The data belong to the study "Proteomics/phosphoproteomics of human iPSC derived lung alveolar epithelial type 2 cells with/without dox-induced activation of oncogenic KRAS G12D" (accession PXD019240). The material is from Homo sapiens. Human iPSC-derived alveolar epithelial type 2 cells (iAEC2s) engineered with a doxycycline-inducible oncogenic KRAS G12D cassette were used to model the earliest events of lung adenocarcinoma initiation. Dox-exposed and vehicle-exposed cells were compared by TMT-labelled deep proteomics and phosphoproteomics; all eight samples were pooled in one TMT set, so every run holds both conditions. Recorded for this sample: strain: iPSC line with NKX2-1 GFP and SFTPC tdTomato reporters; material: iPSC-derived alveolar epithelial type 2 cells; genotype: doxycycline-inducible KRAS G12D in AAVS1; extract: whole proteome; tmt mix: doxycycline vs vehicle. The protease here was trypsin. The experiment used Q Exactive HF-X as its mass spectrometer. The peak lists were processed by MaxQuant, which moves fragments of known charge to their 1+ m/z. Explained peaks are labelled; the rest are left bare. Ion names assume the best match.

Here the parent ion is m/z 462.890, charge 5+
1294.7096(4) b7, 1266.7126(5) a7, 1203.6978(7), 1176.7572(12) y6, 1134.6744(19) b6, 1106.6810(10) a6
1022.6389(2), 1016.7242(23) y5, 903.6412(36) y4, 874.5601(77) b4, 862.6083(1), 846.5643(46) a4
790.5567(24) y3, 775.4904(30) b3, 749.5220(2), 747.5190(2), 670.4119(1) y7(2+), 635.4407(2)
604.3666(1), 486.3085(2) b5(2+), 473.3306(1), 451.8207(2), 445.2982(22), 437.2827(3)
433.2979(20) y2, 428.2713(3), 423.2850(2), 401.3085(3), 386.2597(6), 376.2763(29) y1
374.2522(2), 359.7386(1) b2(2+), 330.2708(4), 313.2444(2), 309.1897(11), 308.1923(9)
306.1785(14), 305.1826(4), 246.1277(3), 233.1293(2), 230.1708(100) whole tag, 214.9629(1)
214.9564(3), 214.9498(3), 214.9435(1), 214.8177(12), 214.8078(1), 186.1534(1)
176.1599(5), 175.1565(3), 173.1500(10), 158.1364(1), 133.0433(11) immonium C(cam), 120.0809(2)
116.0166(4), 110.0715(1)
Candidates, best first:
1. (+229.16)-K(+229.16)MGVPYC(+57.02)IIK(+229.16)GK(+229.16), 99%
Modified residues: a TMT 6/10/11-plex tag on the N-terminus, a TMT 6/10/11-plex tag on K1, carbamidomethylation on C7, a TMT 6/10/11-plex tag on K10 and a TMT 6/10/11-plex tag on K12; Calculated monoisotopic mass: 2309.4139 Da; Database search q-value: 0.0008; Protein: Large ribosomal subunit protein eL8 (RPL7A, P62424); Location: 176-187; Taxon: Homo sapiens; Residues whose order the peaks leave open: K1-M2